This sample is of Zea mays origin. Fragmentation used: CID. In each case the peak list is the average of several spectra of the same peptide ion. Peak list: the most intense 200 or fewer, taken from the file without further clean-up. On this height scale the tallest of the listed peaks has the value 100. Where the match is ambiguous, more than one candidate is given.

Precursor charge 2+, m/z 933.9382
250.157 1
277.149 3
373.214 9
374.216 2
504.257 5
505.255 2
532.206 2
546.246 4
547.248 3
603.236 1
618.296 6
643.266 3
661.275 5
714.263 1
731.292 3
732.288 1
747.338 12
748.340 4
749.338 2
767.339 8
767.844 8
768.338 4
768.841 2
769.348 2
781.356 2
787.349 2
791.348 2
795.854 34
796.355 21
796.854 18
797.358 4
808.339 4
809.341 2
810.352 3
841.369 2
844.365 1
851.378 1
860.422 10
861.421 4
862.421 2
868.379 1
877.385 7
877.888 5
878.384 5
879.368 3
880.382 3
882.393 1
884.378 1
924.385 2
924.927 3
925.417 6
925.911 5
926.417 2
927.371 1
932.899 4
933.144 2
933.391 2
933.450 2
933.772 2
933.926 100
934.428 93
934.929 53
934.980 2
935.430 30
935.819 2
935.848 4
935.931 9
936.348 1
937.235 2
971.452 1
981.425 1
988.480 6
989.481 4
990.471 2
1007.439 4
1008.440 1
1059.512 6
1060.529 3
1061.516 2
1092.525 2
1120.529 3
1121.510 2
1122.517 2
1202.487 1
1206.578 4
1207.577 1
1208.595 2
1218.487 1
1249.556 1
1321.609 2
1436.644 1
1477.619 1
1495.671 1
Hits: {"LYGPDDFAQLENMPTR": 0.99}
Modified residues: none
Calculated monoisotopic mass: 1865.8618 Da
Intensity explained: 89%
Ion assignments:
- 933.93: prec^2
- 934.43: prec^2 isotope
- 934.93: prec^2 2nd isotope
- 795.85: y_14^2
- 935.43: prec^2 3rd isotope
- 796.36: y_14^2 isotope
- 796.85: y_14^2 2nd isotope
- 747.34: y_6
- 860.42: y_7
- 373.21: y_3
- 767.34: y_13^2
- 767.84: y_13^2 isotope
- 877.39: y_15^2
- 988.48: y_8
- 925.42: prec-17^2
- 618.30: y_5
- 1059.51: y_9
- 878.38: y_15^2 2nd isotope
- 877.89: y_15^2 isotope
- 504.26: y_4
- 925.91: prec-17^2 isotope
- 661.28: b_6
- 989.48: y_8 isotope
- 768.34: y_13^2 2nd isotope
- 797.36: y_14^2 3rd isotope
- 546.25: b_5
- 1206.58: y_10
- 808.34: b_7
- 748.34: y_6 isotope
- 861.42: y_7 isotope
- 1007.44: b_9
- 879.37: b_8
- 277.15: b_2
- 880.38: b_8 isotope
- 643.27: b_6-18
- 924.93: prec-18^2
- 1120.53: b_10
- 1060.53: y_9 isotope
- 547.25: b_5 isotope
- 1061.52: y_9 2nd isotope
- 926.42: prec-17^2 2nd isotope
- 768.84: y_13^2 3rd isotope
- 990.47: y_8 2nd isotope
- 862.42: y_7 2nd isotope
- 809.34: b_7 isotope
- 787.35: y_14-17^2
- 1092.53: a_10
- 374.22: y_3 isotope
- 505.26: y_4 isotope
- 1321.61: y_11
- 749.34: y_6 2nd isotope
- 868.38: y_15-18^2
- 851.38: a_8
- 1249.56: b_11
- 1477.62: b_13-17
- 1008.44: b_9 isotope
- 1436.64: y_12
- 971.45: y_8-17
- 1207.58: y_10 isotope